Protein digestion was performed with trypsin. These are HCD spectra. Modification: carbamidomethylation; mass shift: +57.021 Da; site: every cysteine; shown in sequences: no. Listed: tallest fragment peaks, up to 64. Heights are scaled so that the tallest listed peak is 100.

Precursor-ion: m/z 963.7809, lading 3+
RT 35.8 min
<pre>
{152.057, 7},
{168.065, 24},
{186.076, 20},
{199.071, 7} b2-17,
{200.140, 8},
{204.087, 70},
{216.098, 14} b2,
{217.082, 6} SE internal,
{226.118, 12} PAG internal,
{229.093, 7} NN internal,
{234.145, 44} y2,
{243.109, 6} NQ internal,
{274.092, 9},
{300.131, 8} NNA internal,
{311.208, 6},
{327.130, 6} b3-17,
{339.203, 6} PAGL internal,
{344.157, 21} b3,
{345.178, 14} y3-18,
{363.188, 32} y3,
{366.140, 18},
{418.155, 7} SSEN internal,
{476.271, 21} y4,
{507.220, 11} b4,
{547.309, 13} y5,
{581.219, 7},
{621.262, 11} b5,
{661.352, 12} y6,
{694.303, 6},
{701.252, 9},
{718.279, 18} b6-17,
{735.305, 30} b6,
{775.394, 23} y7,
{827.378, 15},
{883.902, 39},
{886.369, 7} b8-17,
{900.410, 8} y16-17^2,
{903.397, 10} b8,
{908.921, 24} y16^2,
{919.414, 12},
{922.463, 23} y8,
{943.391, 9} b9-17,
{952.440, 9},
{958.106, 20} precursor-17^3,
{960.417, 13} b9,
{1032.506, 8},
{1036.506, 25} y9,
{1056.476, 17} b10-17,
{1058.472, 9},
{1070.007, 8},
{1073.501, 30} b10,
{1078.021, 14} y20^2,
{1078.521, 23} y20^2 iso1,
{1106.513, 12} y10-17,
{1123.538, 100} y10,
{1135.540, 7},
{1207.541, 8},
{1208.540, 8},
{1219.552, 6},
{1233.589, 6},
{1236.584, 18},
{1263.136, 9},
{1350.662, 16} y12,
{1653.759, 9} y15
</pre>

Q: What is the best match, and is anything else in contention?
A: TNQYNNPAGLYSSENISNFNNALESK (confidence 99%)

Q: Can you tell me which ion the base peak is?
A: The signal at m/z 1123.538 is annotated y10: the last 10 residues (SNFNNALESK), charge 1+.

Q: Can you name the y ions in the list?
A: y2, y3, y4, y5, y6, y7, y8, y9, y10, y12, y15, y16 and y20.

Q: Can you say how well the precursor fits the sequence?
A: Error in ppm: -0.1 (calculated m/z 963.7810).

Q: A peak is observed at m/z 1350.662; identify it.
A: The annotation at m/z 1350.662 is y12, which stands for the last 12 residues (NISNFNNALESK), charge 1+.